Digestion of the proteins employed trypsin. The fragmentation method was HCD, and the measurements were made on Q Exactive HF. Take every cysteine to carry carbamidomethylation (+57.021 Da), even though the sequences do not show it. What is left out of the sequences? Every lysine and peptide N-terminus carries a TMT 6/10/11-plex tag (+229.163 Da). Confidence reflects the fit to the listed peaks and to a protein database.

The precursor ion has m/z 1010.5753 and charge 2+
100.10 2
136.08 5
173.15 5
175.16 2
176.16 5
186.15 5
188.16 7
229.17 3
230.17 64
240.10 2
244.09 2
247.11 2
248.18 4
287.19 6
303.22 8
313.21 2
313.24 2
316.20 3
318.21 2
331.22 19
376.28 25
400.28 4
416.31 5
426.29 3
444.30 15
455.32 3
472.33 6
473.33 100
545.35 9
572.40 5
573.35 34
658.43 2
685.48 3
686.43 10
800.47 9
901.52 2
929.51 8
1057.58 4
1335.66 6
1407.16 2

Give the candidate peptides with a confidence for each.
TLELNEQYDLVPK
Chance of being right: 99%

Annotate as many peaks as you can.
376.28 -> y1, 473.33 -> y2, 572.40 -> y3, 685.48 -> y4, 331.22 -> b1, 444.30 -> b2, 573.35 -> b3, 686.43 -> b4, 800.47 -> b5, 929.51 -> b6, 1057.58 -> b7, 1335.66 -> b9, 455.32 -> y2-H2O, 426.29 -> b2-H2O, 303.22 -> a1, 416.31 -> a2, 545.35 -> a3, 658.43 -> a4, 901.52 -> a6, 244.09 -> internal NE, 136.08 -> Y immonium, 230.17 -> whole tag

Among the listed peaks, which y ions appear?
y1, y2, y3 and y4.

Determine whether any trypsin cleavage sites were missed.
No, none.

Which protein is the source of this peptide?
Uncharacterized protein (EMIHUDRAFT_458081, R1CKY8), residues 106 to 118.

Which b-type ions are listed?
b1, b2, b3, b4, b5, b6, b7 and b9.